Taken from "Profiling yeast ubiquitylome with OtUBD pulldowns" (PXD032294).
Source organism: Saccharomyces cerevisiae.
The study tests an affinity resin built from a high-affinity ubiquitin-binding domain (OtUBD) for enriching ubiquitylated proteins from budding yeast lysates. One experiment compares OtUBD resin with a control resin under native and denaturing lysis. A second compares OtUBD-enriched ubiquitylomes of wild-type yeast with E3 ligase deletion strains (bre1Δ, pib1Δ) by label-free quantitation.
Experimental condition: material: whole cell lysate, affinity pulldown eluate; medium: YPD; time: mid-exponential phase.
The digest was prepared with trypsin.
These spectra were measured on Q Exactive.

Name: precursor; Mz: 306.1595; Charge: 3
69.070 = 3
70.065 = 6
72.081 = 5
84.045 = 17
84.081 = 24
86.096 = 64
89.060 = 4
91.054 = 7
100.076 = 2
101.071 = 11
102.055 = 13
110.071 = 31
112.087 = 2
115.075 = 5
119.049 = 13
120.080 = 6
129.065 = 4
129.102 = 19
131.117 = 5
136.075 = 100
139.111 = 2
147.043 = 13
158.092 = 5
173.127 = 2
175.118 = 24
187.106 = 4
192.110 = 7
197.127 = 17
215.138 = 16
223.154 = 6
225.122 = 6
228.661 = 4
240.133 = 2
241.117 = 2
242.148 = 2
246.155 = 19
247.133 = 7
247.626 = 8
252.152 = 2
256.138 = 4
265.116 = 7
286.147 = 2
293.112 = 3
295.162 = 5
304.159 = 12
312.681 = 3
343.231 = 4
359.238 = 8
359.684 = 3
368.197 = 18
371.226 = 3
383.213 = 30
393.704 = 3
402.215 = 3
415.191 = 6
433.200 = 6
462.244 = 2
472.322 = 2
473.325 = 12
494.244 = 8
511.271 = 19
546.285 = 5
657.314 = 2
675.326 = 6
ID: YELQHAR, probability 99%
PTMs: none | Elemental formula: C40H61N13O12 | Theoretical neutral mass: 915.4563 Da | Backbone bonds with an ion: 5 of 6 | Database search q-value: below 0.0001 | Observed mass: 915.457 Da | Stretches of unproven order: Y1-E2
Peak identities: 84.05 = imm. E-18, 86.10 = imm. L/I, 101.07 = imm. Q, 102.06 = imm. E, 110.07 = imm. H, 112.09 = imm. R-17, 136.08 = imm. Y, 158.09 = y_1-17, 175.12 = y_1, 192.11 = y_3(2+), 242.15 = internal LQ, 246.16 = y_2, 247.63 = y_4-17(2+), 256.14 = y_4(2+), 265.12 = a_2, 293.11 = b_2, 312.68 = y_5(2+), 368.20 = y_6-18(2+), 383.21 = y_3, 494.24 = y_4-17, 511.27 = y_4